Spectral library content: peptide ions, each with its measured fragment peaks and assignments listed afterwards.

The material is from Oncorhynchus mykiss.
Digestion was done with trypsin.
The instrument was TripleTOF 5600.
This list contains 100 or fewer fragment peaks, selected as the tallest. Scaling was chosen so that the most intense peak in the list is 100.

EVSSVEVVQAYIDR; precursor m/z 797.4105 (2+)
mass_to_charge: 201.098; rel_int: 16.9
mass_to_charge: 201.126; rel_int: 16.9; annotation: a2+
mass_to_charge: 202.132; rel_int: 16.9
mass_to_charge: 221.133; rel_int: 16.9
mass_to_charge: 227.101; rel_int: 16.9
mass_to_charge: 228.132; rel_int: 16.9
mass_to_charge: 229.114; rel_int: 16.9; annotation: b2+
mass_to_charge: 235.117; rel_int: 16.9
mass_to_charge: 244.093; rel_int: 16.9
mass_to_charge: 276.118; rel_int: 16.9
mass_to_charge: 286.148; rel_int: 25.4
mass_to_charge: 306.158; rel_int: 25.4
mass_to_charge: 314.183; rel_int: 16.9
mass_to_charge: 337.137; rel_int: 16.9
mass_to_charge: 353.211; rel_int: 25.4
mass_to_charge: 356.158; rel_int: 25.4
mass_to_charge: 367.175; rel_int: 33.9
mass_to_charge: 393.183; rel_int: 17.3
mass_to_charge: 452.198; rel_int: 16.9
mass_to_charge: 500.287; rel_int: 17.3
mass_to_charge: 527.308; rel_int: 17.3
mass_to_charge: 566.296; rel_int: 43.3; annotation: y4+
mass_to_charge: 614.322; rel_int: 16.9
mass_to_charge: 692.361; rel_int: 17.3
mass_to_charge: 699.465; rel_int: 25.4
mass_to_charge: 706.420; rel_int: 28.1
mass_to_charge: 765.384; rel_int: 59.7; annotation: y6+
mass_to_charge: 788.914; rel_int: 17.3
mass_to_charge: 799.390; rel_int: 16.9
mass_to_charge: 820.359; rel_int: 25.4
mass_to_charge: 864.472; rel_int: 61.1; annotation: y7+
mass_to_charge: 932.516; rel_int: 16.9
mass_to_charge: 963.530; rel_int: 68.2; annotation: y8+
mass_to_charge: 964.498; rel_int: 25.9
mass_to_charge: 1076.571; rel_int: 25.4
mass_to_charge: 1092.583; rel_int: 100.0; annotation: y9+
mass_to_charge: 1119.554; rel_int: 16.9
mass_to_charge: 1162.552; rel_int: 16.9
mass_to_charge: 1168.536; rel_int: 16.9
mass_to_charge: 1178.639; rel_int: 16.9
mass_to_charge: 1191.634; rel_int: 25.4; annotation: y10+
mass_to_charge: 1194.611; rel_int: 16.9
mass_to_charge: 1206.663; rel_int: 16.9
mass_to_charge: 1242.380; rel_int: 16.9
mass_to_charge: 1268.658; rel_int: 16.9
mass_to_charge: 1278.686; rel_int: 16.9; annotation: y11+
mass_to_charge: 1365.717; rel_int: 50.8; annotation: y12+
mass_to_charge: 1366.755; rel_int: 8.9
mass_to_charge: 1368.683; rel_int: 16.9
mass_to_charge: 1496.815; rel_int: 9.0
mass_to_charge: 1593.694; rel_int: 17.0
Estimated probability: 0.99

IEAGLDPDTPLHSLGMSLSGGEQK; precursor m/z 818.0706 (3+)
mass_to_charge: 213.087; rel_int: 14.8; annotation: DP internal
mass_to_charge: 214.165; rel_int: 9.9
mass_to_charge: 215.139; rel_int: 59.8; annotation: a2+
mass_to_charge: 217.099; rel_int: 9.9
mass_to_charge: 224.141; rel_int: 9.9
mass_to_charge: 226.117; rel_int: 14.8
mass_to_charge: 229.089; rel_int: 9.9
mass_to_charge: 230.131; rel_int: 9.9
mass_to_charge: 233.131; rel_int: 10.1
mass_to_charge: 243.135; rel_int: 95.1; annotation: b2+
mass_to_charge: 245.086; rel_int: 14.8
mass_to_charge: 257.159; rel_int: 14.8; annotation: y2-H2O+
mass_to_charge: 258.107; rel_int: 15.3; annotation: EQ internal
mass_to_charge: 258.146; rel_int: 44.9; annotation: y2-NH3+
mass_to_charge: 286.140; rel_int: 20.0; annotation: GLD internal
mass_to_charge: 314.168; rel_int: 35.1; annotation: b3+
mass_to_charge: 325.173; rel_int: 15.1
mass_to_charge: 338.175; rel_int: 19.8
mass_to_charge: 357.173; rel_int: 24.7; annotation: AGLD internal
mass_to_charge: 366.172; rel_int: 19.8
mass_to_charge: 371.199; rel_int: 27.9; annotation: b4+
mass_to_charge: 405.185; rel_int: 14.8
mass_to_charge: 417.217; rel_int: 14.8
mass_to_charge: 429.201; rel_int: 19.8
mass_to_charge: 435.233; rel_int: 15.1; annotation: PLHS internal
mass_to_charge: 447.240; rel_int: 15.1
mass_to_charge: 461.255; rel_int: 25.0
mass_to_charge: 484.273; rel_int: 14.8; annotation: b5+
mass_to_charge: 518.256; rel_int: 25.0; annotation: y5+
mass_to_charge: 518.302; rel_int: 20.0
mass_to_charge: 588.279; rel_int: 14.8; annotation: y12-H2O++
mass_to_charge: 599.300; rel_int: 19.8; annotation: b6+
mass_to_charge: 605.292; rel_int: 39.7; annotation: y6+
mass_to_charge: 606.306; rel_int: 14.8
mass_to_charge: 650.280; rel_int: 14.8
mass_to_charge: 661.319; rel_int: 35.3
mass_to_charge: 682.290; rel_int: 14.8
mass_to_charge: 718.397; rel_int: 24.7
mass_to_charge: 720.377; rel_int: 24.9
mass_to_charge: 754.351; rel_int: 24.7
mass_to_charge: 770.894; rel_int: 34.6; annotation: y15++
mass_to_charge: 821.916; rel_int: 20.0
mass_to_charge: 861.448; rel_int: 20.0
mass_to_charge: 918.477; rel_int: 24.7
mass_to_charge: 919.462; rel_int: 29.6
mass_to_charge: 927.441; rel_int: 55.3; annotation: y18++
mass_to_charge: 927.504; rel_int: 25.2
mass_to_charge: 927.977; rel_int: 55.3
mass_to_charge: 936.433; rel_int: 20.0; annotation: y9+
mass_to_charge: 984.510; rel_int: 15.1
mass_to_charge: 985.480; rel_int: 34.6
mass_to_charge: 993.471; rel_int: 100.0; annotation: y10+
mass_to_charge: 994.448; rel_int: 19.8
mass_to_charge: 1001.519; rel_int: 15.1
mass_to_charge: 1070.021; rel_int: 35.1; annotation: y21++
mass_to_charge: 1075.600; rel_int: 15.1
mass_to_charge: 1106.571; rel_int: 46.4; annotation: y11+
mass_to_charge: 1118.536; rel_int: 14.8
mass_to_charge: 1175.597; rel_int: 14.8
mass_to_charge: 1193.563; rel_int: 59.8; annotation: y12+
mass_to_charge: 1193.661; rel_int: 15.1
mass_to_charge: 1194.602; rel_int: 39.5
mass_to_charge: 1195.578; rel_int: 14.8
mass_to_charge: 1201.620; rel_int: 10.1
mass_to_charge: 1312.573; rel_int: 10.1
mass_to_charge: 1330.606; rel_int: 29.9
mass_to_charge: 1330.704; rel_int: 15.1
mass_to_charge: 1361.633; rel_int: 15.1
mass_to_charge: 1373.778; rel_int: 9.9
mass_to_charge: 1421.586; rel_int: 9.9
mass_to_charge: 1444.721; rel_int: 9.9
mass_to_charge: 1480.720; rel_int: 9.9
mass_to_charge: 1496.570; rel_int: 5.3
mass_to_charge: 2210.066; rel_int: 64.7; annotation: y22+
Estimated probability: 0.99

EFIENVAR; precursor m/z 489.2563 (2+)
mass_to_charge: 201.099; rel_int: 1.9
mass_to_charge: 204.102; rel_int: 1.8
mass_to_charge: 209.106; rel_int: 1.8
mass_to_charge: 214.103; rel_int: 1.8
mass_to_charge: 215.136; rel_int: 1.8
mass_to_charge: 217.085; rel_int: 1.8
mass_to_charge: 229.116; rel_int: 4.5
mass_to_charge: 231.112; rel_int: 10.9
mass_to_charge: 233.183; rel_int: 1.8
mass_to_charge: 243.133; rel_int: 8.9; annotation: IE internal
mass_to_charge: 246.155; rel_int: 9.1; annotation: y2+
mass_to_charge: 249.123; rel_int: 23.9; annotation: a2+
mass_to_charge: 249.162; rel_int: 5.5
mass_to_charge: 251.102; rel_int: 2.7
mass_to_charge: 256.142; rel_int: 2.7
mass_to_charge: 259.113; rel_int: 4.5; annotation: b2-H2O+
mass_to_charge: 269.133; rel_int: 3.6
mass_to_charge: 277.119; rel_int: 11.9; annotation: b2+
mass_to_charge: 344.194; rel_int: 9.2
mass_to_charge: 345.221; rel_int: 4.5; annotation: y3+
mass_to_charge: 355.207; rel_int: 10.9
mass_to_charge: 357.185; rel_int: 4.5
mass_to_charge: 372.191; rel_int: 4.5; annotation: b3-H2O+
mass_to_charge: 411.234; rel_int: 4.5
mass_to_charge: 419.201; rel_int: 11.0
mass_to_charge: 423.212; rel_int: 5.4
mass_to_charge: 436.720; rel_int: 23.0
mass_to_charge: 436.973; rel_int: 15.6
mass_to_charge: 456.256; rel_int: 4.9
mass_to_charge: 459.270; rel_int: 46.8; annotation: y4+
mass_to_charge: 548.241; rel_int: 17.3
mass_to_charge: 570.297; rel_int: 10.0; annotation: y5-H2O+
mass_to_charge: 571.284; rel_int: 8.2; annotation: y5-NH3+
mass_to_charge: 584.343; rel_int: 6.3
mass_to_charge: 587.316; rel_int: 13.8
mass_to_charge: 588.310; rel_int: 100.0; annotation: y5+
mass_to_charge: 602.268; rel_int: 7.2
mass_to_charge: 615.296; rel_int: 4.5
mass_to_charge: 664.329; rel_int: 6.5
mass_to_charge: 699.385; rel_int: 3.6
mass_to_charge: 701.394; rel_int: 62.8; annotation: y6+
mass_to_charge: 714.356; rel_int: 4.5; annotation: b6-H2O+
mass_to_charge: 732.333; rel_int: 7.3
mass_to_charge: 761.409; rel_int: 4.6
mass_to_charge: 762.383; rel_int: 5.4
mass_to_charge: 779.353; rel_int: 3.6
mass_to_charge: 800.407; rel_int: 3.6
mass_to_charge: 805.372; rel_int: 2.7
mass_to_charge: 822.497; rel_int: 1.8
mass_to_charge: 833.442; rel_int: 1.8
mass_to_charge: 845.448; rel_int: 1.8
mass_to_charge: 846.446; rel_int: 3.6
mass_to_charge: 848.455; rel_int: 2.7; annotation: y7+
mass_to_charge: 864.434; rel_int: 2.7
mass_to_charge: 964.456; rel_int: 1.8
mass_to_charge: 982.504; rel_int: 2.7
mass_to_charge: 1097.506; rel_int: 4.5
Estimated probability: 0.99